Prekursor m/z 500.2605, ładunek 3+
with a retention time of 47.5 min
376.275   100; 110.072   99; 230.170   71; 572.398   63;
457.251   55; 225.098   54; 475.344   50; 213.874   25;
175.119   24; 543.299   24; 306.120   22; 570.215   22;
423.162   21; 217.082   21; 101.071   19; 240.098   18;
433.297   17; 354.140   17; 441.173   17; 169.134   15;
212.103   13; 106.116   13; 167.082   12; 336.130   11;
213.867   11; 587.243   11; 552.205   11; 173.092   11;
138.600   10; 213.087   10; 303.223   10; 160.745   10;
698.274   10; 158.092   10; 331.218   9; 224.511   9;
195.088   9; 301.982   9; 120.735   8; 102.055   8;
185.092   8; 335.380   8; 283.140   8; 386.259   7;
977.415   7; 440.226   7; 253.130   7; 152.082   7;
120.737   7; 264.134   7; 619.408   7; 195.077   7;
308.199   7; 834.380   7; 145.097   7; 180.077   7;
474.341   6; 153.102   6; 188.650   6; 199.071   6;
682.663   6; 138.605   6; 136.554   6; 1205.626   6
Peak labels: 376.275 [y1] | 110.072 [immonium H] | 230.170 [cleaved tag] | 572.398 [y3] | 225.098 [b2] | 475.344 [y2] | 570.215 [b5] | 423.162 [b4-H2O] | 217.082 [internal-SE] | 101.071 [immonium Q] | 354.140 [b3] | 441.173 [b4] | 336.130 [b3-H2O] | 552.205 [b5-H2O] | 698.274 [b6] | 102.055 [immonium E] | 199.071 [internal-SE-H2O]
Interpretation: HSESEQQTPVK[+229.1629] (confident, 99%)
Modified residues: a TMT 6/10/11-plex tag on K11
Formula: C60[13C]4H104N17[15N]O23
Error: -2.0 ppm
Neutral mass: 1497.760 Da

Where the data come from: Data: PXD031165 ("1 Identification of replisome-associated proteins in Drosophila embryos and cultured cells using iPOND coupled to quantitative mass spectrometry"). The sample was sourced from Drosophila melanogaster. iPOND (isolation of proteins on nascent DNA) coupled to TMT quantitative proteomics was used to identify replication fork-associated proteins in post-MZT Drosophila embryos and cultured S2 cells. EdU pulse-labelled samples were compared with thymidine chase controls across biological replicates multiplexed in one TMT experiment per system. Digestion enzyme: trypsin. Fragmentation technique: HCD.